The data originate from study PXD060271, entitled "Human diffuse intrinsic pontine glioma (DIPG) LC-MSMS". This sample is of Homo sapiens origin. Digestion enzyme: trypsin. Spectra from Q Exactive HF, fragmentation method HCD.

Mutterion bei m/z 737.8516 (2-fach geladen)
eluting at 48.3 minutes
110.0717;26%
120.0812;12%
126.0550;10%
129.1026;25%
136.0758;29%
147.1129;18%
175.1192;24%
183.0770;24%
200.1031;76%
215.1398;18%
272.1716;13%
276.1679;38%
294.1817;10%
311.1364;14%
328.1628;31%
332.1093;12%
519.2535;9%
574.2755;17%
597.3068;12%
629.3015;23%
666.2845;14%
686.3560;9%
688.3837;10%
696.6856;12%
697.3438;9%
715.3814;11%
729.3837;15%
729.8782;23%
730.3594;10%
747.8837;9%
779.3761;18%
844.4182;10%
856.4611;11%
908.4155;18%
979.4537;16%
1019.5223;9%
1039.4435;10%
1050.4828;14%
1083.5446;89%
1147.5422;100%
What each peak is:
| m/z | ion |
|---|---|
| 1147.54 | y10 |
| 1083.54 | y10-CH4SO |
| 200.10 | b2 |
| 276.17 | y2 |
| 328.16 | b3 |
| 183.08 | b2-NH3 |
| 175.12 | y1 |
| 629.30 | y11-H2O^2+ |
| 908.42 | y7 |
| 779.38 | y6 |
| 574.28 | y10^2+ |
| 979.45 | y8 |
| 666.28 | y5 |
| 311.14 | b3-NH3 |
| 1050.48 | y9 |
| 844.42 | y7-CH4SO |
| 519.25 | y4 |
Suggested sequence: AQQPAAELM(ox)QDTR, 0.99
PTMs: oxidation on M9 | Precursor error: +0.3 ppm | Share of listed intensity explained: 62% | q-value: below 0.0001 | Protein's organism: Homo sapiens | Precursor neutral mass: 1473.689 Da | Order not fixed by the main ion series: A1-Q2, Q10-D11